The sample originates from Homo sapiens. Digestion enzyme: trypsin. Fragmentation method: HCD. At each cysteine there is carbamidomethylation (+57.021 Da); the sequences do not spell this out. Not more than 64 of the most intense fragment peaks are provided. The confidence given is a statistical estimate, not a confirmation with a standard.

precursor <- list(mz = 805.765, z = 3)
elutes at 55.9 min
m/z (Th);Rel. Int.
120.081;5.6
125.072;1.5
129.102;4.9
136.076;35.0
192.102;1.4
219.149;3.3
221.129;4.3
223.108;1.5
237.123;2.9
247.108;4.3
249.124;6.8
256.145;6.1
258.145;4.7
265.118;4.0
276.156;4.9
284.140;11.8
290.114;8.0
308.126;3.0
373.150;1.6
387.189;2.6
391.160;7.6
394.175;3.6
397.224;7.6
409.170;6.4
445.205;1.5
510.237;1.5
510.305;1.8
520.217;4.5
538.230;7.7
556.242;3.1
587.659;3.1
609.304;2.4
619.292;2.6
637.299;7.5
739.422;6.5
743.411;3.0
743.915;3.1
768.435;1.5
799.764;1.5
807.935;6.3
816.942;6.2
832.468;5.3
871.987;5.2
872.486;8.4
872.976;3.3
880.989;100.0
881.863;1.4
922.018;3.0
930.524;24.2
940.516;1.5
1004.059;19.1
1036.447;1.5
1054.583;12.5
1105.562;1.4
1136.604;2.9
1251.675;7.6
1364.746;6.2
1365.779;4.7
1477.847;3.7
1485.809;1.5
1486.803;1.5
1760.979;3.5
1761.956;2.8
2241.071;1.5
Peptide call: GSYTFVPWLLSFKRGSALEEK [fairly high]
Modifications: none
Calculated monoisotopic mass: 2414.2634 Da
Bonds covered: 9 of 20
Taxon: Homo sapiens
Observed mass: 2414.273 Da
Fragment ions: {"imm(F)": 120.081, "y1-H2O": 129.102, "imm(Y)": 136.076, "internal TF-CO": 221.129, "internal YT-CO": 237.123, "internal YT-H2O": 247.108, "internal TF": 249.124, "internal PW-CO": 256.145, "y2-H2O": 258.145, "internal YT": 265.118, "y2": 276.156, "internal PW": 284.140, "b3-H2O": 290.114, "b3": 308.126, "y3-H2O": 387.189, "b4-H2O": 391.160, "internal PWL": 397.224, "b4": 409.170, "internal PWLL": 510.305, "b5-H2O": 538.230, "b5": 556.242, "b6-H2O": 637.299, "y13^2": 739.422, "precursor-H2O^3": 799.764, "y14^2": 832.468, "y15-H2O^2": 871.987, "y15-NH3^2": 872.486, "y15^2": 880.989, "y16-NH3^2": 922.018, "y16^2": 930.524, "y17^2": 1004.059, "y18^2": 1054.583, "y11": 1251.675, "y12": 1364.746, "y13": 1477.847, "y15": 1760.979}